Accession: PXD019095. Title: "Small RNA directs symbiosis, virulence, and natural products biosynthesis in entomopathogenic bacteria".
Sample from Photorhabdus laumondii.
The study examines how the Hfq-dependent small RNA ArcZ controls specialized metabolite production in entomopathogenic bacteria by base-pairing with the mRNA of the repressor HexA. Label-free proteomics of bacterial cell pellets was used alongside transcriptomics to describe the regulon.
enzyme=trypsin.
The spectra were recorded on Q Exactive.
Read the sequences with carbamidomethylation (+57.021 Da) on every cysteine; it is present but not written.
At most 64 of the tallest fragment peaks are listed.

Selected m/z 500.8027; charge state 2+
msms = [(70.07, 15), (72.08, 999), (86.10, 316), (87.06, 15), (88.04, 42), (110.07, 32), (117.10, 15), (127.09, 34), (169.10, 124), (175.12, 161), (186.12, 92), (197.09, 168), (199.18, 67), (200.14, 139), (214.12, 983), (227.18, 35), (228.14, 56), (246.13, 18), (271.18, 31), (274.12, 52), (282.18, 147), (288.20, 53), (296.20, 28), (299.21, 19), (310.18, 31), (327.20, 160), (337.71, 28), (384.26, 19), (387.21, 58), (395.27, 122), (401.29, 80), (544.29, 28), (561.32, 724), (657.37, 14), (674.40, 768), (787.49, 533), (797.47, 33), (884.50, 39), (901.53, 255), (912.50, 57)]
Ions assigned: 175.12 y1; 288.20 y2; 401.29 y3; 561.32 y4; 674.40 y5; 337.71 y5²⁺; 787.49 y6; 901.53 y7; 214.12 b2; 327.20 b3; 271.18 y2-NH3; 384.26 y3-NH3; 544.29 y4-NH3; 657.37 y5-NH3; 884.50 y7-NH3; 197.09 b2-NH3; 310.18 b3-NH3; 186.12 a2; 299.21 a3; 199.18 II-CO internal; 200.14 NI-CO internal; 227.18 II internal; 228.14 NI internal; 246.13 IC-CO internal; 274.12 IC internal; 387.21 IIC internal; 72.08 Imm-V; 86.10 Imm-L/I; 87.06 Imm-N
Interpretation: VNIICLIR - high
Elemental formula: C44H81N13O11S; Error: +0.9 ppm; Matched intensity: 90%; Bonds covered: 7 of 7; Taxon: Photorhabdus laumondii; Measured neutral mass: 999.591 Da; Order taken from the database: none